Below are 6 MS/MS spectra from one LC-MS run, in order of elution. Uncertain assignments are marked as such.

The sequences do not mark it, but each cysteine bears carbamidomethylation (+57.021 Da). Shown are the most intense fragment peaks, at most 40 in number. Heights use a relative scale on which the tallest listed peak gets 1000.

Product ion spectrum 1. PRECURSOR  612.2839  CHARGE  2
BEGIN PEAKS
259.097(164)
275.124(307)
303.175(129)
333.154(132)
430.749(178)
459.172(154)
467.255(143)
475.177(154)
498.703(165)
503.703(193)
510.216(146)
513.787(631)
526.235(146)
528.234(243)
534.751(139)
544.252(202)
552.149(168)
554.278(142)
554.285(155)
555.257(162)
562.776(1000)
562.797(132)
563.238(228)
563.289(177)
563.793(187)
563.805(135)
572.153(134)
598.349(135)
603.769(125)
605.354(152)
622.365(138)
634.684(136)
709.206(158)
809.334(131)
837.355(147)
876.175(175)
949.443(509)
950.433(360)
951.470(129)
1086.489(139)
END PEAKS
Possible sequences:
- HHPSS[Phospho]PLPGSK [65%]
- HHPS[Phospho]SPLPGSK [20%]
Source protein: KAT8 regulatory NSL complex subunit 3 (KANSL3, Q9P2N6) | Location: 629-639
Fragment annotation (best match): 949.443 (y9), 275.124 (b2), 528.234 (b5-H3PO4), 563.793 (p-H3PO4++ isotope), 563.289 (p-H3PO4++), 534.751 (y10-H2O++), 1086.489 (y10), 598.349 (y6), 603.769 (p-NH3++)

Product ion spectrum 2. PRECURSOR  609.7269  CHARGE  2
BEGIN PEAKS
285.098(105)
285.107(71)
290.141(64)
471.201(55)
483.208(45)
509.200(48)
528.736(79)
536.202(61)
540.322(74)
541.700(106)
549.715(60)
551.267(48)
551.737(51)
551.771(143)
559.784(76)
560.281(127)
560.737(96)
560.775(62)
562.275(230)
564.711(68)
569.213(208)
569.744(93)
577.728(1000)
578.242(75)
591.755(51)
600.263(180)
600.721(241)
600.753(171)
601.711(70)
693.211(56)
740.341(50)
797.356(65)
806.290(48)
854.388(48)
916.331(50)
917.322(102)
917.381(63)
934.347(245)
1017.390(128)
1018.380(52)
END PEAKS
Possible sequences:
- HM[Oxidation]QLY[Phospho]CDR [99%]
Elemental formula: C46H72N15O18PS2 | Bond coverage: 4 of 7 | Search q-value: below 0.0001 | Source protein: DNA replication licensing factor MCM5 (MCM5, P33992) | Location: 244-251
Fragment annotation: 577.728 (p-CH4SO++), 934.347 (y6), 600.721 (p-H2O++), 1017.390 (y7-CH4SO), 285.098 (b2), 917.322 (y6-NH3), 560.737 (p-H3PO4++), 290.141 (y2), 693.211 (y4), 916.331 (y6-H2O), 806.290 (y5)

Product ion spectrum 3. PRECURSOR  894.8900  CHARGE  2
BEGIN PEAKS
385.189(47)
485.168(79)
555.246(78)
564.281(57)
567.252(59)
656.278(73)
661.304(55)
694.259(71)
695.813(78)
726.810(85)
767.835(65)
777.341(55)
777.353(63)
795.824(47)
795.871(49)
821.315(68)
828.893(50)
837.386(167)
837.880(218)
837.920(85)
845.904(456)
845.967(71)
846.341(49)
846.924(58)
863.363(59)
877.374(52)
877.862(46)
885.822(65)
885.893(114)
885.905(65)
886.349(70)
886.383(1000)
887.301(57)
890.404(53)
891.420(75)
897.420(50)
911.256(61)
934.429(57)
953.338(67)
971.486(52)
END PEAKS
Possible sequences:
- QQFYHSVQDLSGGS[Phospho]R [45%]
- QQFYHSVQDLS[Phospho]GGSR [35%]
Fragment annotation (best match): 886.383 (p-NH3++), 845.904 (p-H3PO4++), 885.893 (p-H2O++), 695.813 (b12++), 656.278 (y6), 567.252 (b4), 890.404 (b7)

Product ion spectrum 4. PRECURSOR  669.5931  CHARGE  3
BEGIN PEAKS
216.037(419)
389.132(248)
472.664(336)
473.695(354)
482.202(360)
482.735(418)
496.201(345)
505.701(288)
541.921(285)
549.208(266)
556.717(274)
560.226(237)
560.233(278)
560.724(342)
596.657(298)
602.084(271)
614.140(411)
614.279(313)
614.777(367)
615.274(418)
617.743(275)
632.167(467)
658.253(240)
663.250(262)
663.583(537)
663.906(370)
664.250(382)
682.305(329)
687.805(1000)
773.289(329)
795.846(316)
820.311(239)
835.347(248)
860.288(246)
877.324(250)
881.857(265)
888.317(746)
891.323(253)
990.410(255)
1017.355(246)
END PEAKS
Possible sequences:
- FSY[Phospho]RENLEDEY[Phospho]EPR [90%]
Elemental formula: C81H117N21O35P2 | Bond coverage: 4 of 13 | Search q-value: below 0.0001 | Source protein: DNA primase large subunit (PRIM2, P49643) | Location: 83-96
Fragment annotation: 888.317 (y6), 663.583 (p-H2O+++), 773.289 (y5), 617.743 (b9++), 556.717 (y8-H2O++), 990.410 (b7), 877.324 (b6), 860.288 (b6-NH3), 1017.355 (y7), 560.226 (b8++)

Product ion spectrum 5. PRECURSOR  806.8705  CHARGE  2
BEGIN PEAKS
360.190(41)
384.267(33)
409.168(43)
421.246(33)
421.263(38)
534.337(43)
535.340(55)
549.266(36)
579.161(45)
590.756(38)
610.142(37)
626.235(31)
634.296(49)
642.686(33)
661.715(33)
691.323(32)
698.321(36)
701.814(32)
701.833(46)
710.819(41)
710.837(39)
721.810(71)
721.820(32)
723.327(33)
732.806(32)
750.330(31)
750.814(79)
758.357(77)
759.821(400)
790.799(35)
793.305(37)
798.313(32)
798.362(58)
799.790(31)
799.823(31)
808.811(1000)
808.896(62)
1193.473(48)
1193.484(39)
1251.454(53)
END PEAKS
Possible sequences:
- LGHILEY[Phospho]NTETDK [65%]
- LGHILEYNT[Phospho]ETDK [10%]
- LGHILEYNTET[Phospho]DK [10%]
Source protein: Kelch-like protein 7 (KLHL7, Q8IXQ5) | Location: 542-554
Fragment annotation (best match): 721.810 (y11++), 798.362 (p-NH3++), 534.337 (b5), 421.263 (b4), 750.330 (y12++)

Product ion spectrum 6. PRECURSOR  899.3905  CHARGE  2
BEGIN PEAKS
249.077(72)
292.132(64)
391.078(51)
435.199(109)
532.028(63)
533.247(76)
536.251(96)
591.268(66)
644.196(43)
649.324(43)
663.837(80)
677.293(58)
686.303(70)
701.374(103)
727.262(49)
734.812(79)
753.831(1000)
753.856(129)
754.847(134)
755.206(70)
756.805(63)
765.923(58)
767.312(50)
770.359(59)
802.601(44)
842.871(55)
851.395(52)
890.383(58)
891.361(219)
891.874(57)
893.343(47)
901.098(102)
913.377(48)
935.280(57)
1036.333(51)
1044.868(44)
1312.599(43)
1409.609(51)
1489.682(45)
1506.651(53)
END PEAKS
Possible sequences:
- YQPSY[Phospho]DTTILTEMR [80%]
Fragment annotation: 753.831 (y12++), 435.199 (y3), 536.251 (y4), 292.132 (b2), 890.383 (p-H2O++), 1506.651 (y12), 1409.609 (y11), 649.324 (y5), 644.196 (internal PSY[Phospho]DT)

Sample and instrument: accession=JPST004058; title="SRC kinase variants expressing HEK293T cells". The sample was prepared from Homo sapiens. Sample conditions: strain: HEK293T; material: cell lysate; extract: TiO2 phosphopeptide enrichment. Protein cleavage by trypsin.